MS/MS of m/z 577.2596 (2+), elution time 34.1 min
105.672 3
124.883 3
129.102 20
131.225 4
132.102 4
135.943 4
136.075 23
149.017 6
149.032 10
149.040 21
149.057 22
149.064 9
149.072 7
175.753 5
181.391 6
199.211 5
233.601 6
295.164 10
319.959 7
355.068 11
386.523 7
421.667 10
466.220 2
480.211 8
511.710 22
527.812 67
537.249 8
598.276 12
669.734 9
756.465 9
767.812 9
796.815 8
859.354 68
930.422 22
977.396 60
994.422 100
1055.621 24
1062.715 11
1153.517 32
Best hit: KSMNHM(ox)NYL
Confidence: 85%
Not ruled out: KSM(ox)NHMNYL - 5%
These differ only in where the modification sits.
Bonds covered: 3 of 8; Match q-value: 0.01; Observed mass: 1152.505 Da; Order not fixed by the main ion series: K1-H5, M6-N7
Fragment annotation, taking the likeliest candidate: 132.102 -> y1+; 295.164 -> y2+; 598.276 -> b5+; 859.354 -> b7+; 511.710 -> b8++; 421.667 -> b7-NH3++; 1153.517 -> precursor+; 136.075 -> immonium Y

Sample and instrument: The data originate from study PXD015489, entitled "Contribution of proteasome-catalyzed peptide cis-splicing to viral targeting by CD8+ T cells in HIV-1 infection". This one is from Homo sapiens. The study asks whether proteasome-catalyzed peptide cis-splicing generates HLA class I-bound HIV-1 epitopes on infected cells. HLA-I peptides were immunoprecipitated from HIV-1-infected and uninfected human cell lines (C8166 T cells and CD4.221 single HLA allele transfectants) and sequenced de novo by LC-MS/MS to find spliced viral peptides. Conditions of this sample: strain: CD4.221 HLA-C*03:03 transfectant; material: B cell line cells; treatment: HIV-1 NL4-3 infection; extract: HLA class I-bound peptides (W6/32 immunoprecipitation). The peptides under study were measured in the absence of a protease digestion step. Instrument | Orbitrap Fusion Lumos.